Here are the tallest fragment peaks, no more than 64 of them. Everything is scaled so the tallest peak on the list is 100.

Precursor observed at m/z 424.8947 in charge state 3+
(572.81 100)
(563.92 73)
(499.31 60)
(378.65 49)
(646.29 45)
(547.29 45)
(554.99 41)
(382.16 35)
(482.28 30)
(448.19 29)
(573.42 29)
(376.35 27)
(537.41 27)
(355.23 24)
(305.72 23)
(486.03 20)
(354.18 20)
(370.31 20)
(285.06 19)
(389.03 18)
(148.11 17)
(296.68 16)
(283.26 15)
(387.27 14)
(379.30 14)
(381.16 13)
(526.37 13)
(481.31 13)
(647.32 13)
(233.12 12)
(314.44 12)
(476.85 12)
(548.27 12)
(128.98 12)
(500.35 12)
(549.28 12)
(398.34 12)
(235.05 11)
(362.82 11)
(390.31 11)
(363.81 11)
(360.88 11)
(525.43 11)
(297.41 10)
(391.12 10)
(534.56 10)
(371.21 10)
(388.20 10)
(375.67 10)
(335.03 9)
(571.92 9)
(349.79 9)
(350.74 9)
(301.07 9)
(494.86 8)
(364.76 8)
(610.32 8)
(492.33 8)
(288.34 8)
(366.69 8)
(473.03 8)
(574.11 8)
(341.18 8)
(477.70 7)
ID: KAGNKQVVYHE [99%]
Molecular formula: C56H89N17O17
Theoretical neutral mass: 1271.6622 Da
Explained intensity: 39%
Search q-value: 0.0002
Source protein: Serine O-succinyltransferase (cys2, Q10341)
Location: 460-470
Neutral mass: 1271.662 Da
Ion assignments: 148.11 [y1], 285.06 [y2], 314.44 [b6^2+], 354.18 [b4-17], 382.16 [y10^3+], 448.19 [y3], 481.31 [b5-18], 494.86 [b9^2+], 499.31 [b5], 500.35 [b5 isotope], 537.41 [y9^2+], 547.29 [y4], 548.27 [y4 isotope], 572.81 [y10^2+], 646.29 [y5], 647.32 [y5 isotope]

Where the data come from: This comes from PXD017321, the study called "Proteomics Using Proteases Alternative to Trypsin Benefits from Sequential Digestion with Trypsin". Derived from Schizosaccharomyces pombe OY26. Sample details: strain: oy26; material: whole cell lysate; extract: in-gel digest with GluC. The protein sample was treated with Glu-C for digestion. Data were collected with CID fragmentation on LTQ Orbitrap Elite. Expect fragment mass errors of up to 0.5 m/z.